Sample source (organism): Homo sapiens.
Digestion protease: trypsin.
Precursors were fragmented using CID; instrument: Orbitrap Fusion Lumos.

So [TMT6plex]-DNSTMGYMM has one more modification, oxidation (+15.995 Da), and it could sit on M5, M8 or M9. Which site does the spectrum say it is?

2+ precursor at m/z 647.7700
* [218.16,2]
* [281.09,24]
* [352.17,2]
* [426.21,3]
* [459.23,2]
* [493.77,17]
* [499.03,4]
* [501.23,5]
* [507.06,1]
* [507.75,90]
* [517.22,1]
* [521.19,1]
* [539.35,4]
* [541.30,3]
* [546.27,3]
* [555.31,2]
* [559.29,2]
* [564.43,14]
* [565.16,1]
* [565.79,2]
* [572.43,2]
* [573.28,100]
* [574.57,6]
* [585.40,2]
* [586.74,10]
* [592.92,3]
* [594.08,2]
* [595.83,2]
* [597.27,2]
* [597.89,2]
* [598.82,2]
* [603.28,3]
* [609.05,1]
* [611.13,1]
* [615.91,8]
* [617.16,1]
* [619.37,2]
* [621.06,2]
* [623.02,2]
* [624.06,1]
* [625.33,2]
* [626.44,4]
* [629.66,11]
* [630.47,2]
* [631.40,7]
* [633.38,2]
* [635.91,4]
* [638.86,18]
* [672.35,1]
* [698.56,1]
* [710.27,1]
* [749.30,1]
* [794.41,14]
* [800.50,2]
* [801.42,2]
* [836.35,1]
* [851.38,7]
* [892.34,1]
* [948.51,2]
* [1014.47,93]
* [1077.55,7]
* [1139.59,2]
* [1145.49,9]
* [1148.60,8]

The site is M5, and the peptide is written [TMT6plex]-DNSTM[Oxidation]GYMM. The evidence from y2 at 281.09, b6 at 851.38 and b7 at 1014.47 fits M5 and not M8. The evidence from y2 at 281.09, b7 at 1014.47 and b8 at 1145.49 fits M5 and not M9.

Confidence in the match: almost certain, 99%
Labelled peaks:
281.09  y2
459.23  b2
546.27  b3
851.38  b6
1014.47  b7
1145.49  b8